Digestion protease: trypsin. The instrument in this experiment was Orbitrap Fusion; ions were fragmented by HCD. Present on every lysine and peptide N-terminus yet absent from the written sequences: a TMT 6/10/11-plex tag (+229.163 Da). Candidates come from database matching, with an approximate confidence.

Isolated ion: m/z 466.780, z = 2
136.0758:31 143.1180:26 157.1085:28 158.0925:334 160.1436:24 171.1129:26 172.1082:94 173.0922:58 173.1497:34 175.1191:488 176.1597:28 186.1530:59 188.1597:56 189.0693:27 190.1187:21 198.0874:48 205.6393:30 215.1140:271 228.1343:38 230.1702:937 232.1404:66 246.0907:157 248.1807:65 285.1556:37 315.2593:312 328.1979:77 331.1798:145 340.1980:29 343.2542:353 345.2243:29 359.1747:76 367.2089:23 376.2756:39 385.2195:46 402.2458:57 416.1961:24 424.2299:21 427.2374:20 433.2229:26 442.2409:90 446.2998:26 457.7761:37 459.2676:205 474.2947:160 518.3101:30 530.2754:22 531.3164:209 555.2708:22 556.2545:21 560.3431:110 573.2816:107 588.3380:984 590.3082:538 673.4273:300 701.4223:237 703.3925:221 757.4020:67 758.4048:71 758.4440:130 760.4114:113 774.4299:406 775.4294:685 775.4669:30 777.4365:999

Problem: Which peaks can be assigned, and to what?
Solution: 175.1191 [y1 +R], 232.1404 [y2 +G], 345.2243 [y3 +L], 402.2458 [y4 +G], 459.2676 [y5 +G], 590.3082 [y6 +M], 343.2542 [b1 +I], 474.2947 [b2 +M], 531.3164 [b3 +G], 588.3380 [b4 +G], 701.4223 [b5 +L], 758.4440 [b6 +G], 157.1085 [y1-H2O], 158.0925 [y1-NH3], 215.1140 [y2-NH3], 328.1979 [y3-NH3], 385.2195 [y4-NH3], 442.2409 [y5-NH3], 573.2816 [y6-NH3], 315.2593 [a1], 446.2998 [a2], 560.3431 [a4], 673.4273 [a5], 457.7761 [p-H2O 2+], 143.1180 [int(GL-CO)], 171.1129 [int(GL)], 189.0693 [int(MG)], 228.1343 [int(GGL)], 246.0907 [int(MGG)], 285.1556 [int(GGLG)], 359.1747 [int(MGGL)], 230.1702 [intact tag]

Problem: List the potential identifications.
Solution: IMGGLGR
Posterior probability: 99%